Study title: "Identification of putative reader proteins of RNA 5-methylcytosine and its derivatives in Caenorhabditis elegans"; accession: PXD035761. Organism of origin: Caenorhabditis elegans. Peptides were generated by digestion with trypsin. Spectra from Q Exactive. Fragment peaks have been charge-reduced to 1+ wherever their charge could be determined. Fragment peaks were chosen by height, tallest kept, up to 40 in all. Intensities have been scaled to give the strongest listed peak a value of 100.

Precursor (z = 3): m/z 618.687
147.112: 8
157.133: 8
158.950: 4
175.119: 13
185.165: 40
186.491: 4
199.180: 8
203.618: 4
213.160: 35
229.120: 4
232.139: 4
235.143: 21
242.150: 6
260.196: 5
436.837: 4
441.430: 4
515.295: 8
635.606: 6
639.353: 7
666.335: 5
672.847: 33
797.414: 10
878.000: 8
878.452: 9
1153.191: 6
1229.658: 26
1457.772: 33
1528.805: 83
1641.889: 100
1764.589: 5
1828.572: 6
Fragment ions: 175.119 -> y1, 185.165 -> a2, 213.160 -> b2, 229.120 -> int. ID, 242.150 -> int. IQ, 672.847 -> y11++, 1229.658 -> y10, 1457.772 -> y12, 1528.805 -> y13, 1641.889 -> y14
Call: VLLAIDTEVVNRDIQR
Match probability: 90%
Mods: none; Bond coverage: 6 of 15; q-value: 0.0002; Protein: Exportin-T (xpo-3, W6RQY2); Precursor neutral mass: 1853.039 Da; Stretches of unproven order: V1-L2, T7-Q15